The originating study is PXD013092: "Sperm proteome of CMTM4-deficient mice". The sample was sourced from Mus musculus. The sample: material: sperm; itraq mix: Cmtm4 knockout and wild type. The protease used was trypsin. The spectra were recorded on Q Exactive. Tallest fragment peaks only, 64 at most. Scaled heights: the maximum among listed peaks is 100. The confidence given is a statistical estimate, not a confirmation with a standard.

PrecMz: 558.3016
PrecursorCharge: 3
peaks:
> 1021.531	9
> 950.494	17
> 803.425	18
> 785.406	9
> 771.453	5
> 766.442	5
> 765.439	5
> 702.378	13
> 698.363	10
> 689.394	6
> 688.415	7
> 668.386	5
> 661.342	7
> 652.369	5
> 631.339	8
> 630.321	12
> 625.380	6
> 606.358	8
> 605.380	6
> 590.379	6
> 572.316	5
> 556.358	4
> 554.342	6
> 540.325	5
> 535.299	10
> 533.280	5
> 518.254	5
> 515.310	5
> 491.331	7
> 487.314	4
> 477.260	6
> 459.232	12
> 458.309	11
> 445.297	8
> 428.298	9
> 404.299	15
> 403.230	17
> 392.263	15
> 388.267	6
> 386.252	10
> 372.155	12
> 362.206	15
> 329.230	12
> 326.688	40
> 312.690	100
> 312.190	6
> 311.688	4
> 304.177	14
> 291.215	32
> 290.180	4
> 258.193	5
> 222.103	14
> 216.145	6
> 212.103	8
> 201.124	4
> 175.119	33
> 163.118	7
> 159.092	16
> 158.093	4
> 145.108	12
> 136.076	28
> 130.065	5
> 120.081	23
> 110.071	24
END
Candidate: (+144.10)-AIWHAFTALDLDR
Certainty: 0.99
Could also be: none
Modifications: an iTRAQ 4-plex tag on the N-terminus
Theoretical neutral mass: 1671.8855 Da
Backbone bonds with an ion: 11 of 12
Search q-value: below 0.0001
From protein: Switch-associated protein 70 (Swap70, Q6A028)
Precursor neutral mass: 1671.883 Da
Peak assignments: 175.119 -> y1, 403.230 -> y3, 518.254 -> y4, 631.339 -> y5, 702.378 -> y6, 803.425 -> y7, 950.494 -> y8, 1021.531 -> y9, 216.145 -> b1, 329.230 -> b2, 515.310 -> b3, 652.369 -> b4, 326.688 -> b4^2, 362.206 -> b5^2, 158.093 -> y1-NH3, 477.260 -> b7-H2O^2, 487.314 -> a3, 110.071 -> imm H, 120.081 -> imm F, 159.092 -> imm W, 145.108 -> intact tag